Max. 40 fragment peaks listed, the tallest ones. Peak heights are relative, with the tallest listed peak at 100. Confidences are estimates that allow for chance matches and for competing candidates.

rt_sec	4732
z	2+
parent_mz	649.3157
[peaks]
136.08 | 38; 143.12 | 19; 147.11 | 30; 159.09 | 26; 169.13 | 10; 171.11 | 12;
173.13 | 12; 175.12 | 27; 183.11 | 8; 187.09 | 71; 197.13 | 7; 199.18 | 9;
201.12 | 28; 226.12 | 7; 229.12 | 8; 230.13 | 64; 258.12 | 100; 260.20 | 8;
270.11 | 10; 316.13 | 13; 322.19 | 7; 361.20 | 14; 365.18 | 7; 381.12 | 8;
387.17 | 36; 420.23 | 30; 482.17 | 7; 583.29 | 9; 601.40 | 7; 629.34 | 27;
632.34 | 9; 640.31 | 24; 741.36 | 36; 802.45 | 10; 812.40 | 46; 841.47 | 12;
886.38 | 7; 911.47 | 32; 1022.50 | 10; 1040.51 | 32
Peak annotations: [(147.11, "y1+ +K"), (260.20, "y2+ +I"), (420.23, "y3+ +C(+57.02)"), (583.29, "y4+ +Y"), (640.31, "y5+ +G"), (741.36, "y6+ +T"), (812.40, "y7+ +A"), (911.47, "y8+ +V"), (1040.51, "y9+ +E"), (258.12, "b2+ +AW"), (387.17, "b3+ +E"), (1022.50, "y9-H2O+"), (230.13, "a2+"), (143.12, "int. VA-CO"), (171.11, "int. VA"), (201.12, "int. EV-CO"), (229.12, "int. EV"), (316.13, "int. WE"), (381.12, "int. GYC(+57.02)"), (482.17, "int. TGYC(+57.02)"), (136.08, "Y immonium"), (159.09, "W immonium")]
Plausible peptides:
* AWEVATGYC(+57.02)IK (almost certain)
PTMs: carbamidomethylation on C9 | Elemental formula: C59H88N14O17S | Calculated monoisotopic mass: 1296.6173 Da | Precursor mass error: -0.3 ppm | Matched intensity: 70% | Backbone bonds with an ion: 9 of 10 | From protein: Lissencephaly-1 homolog (A0A8R2QT64) | Protein positions: 219-229 | Species: Bombyx mori | Precursor neutral mass: 1296.617 Da

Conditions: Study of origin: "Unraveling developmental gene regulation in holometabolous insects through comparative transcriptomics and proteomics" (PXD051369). The origin of the sample is Bombyx mori. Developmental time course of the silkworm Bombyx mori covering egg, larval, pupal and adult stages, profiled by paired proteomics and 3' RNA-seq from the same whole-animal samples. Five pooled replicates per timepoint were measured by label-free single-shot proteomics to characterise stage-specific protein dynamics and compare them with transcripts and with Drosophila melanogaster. Sample details: material: whole animal; time: egg, freshly laid (white); stage: egg. The proteins underwent trypsin digestion. Instrument used: Orbitrap Exploris 480. Fragmentation used: HCD.